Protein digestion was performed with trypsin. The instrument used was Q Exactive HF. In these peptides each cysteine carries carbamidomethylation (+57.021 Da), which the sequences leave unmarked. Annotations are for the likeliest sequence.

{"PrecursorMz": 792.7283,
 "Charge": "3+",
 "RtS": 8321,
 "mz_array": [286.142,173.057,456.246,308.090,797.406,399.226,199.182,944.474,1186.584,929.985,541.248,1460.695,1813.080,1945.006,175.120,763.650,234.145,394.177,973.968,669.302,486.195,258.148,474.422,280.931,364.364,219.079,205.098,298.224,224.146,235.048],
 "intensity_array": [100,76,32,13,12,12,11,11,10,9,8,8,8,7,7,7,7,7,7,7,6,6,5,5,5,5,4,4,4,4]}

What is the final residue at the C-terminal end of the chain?
K (lysine).

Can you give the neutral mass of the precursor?
Neutral mass = 3 × (m/z − 1.00728) = 2375.163 Da.

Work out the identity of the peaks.
173.057 → b1
205.098 → GF internal
234.145 → y2
258.148 → a2
286.142 → b2
394.177 → y3
399.226 → b3
456.246 → b4
541.248 → y4
669.302 → y5
797.406 → y6
944.474 → y7
1186.584 → y9

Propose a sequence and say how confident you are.
[+43.0058]-ELIGFVSEGSQELFKQFCSK
ID confidence: 90%
Other contenders: none

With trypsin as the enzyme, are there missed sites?
1, after K15.

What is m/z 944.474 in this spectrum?
mz=944.474; ion=y7; description=the last 7 residues (FKQFCSK), charge 1+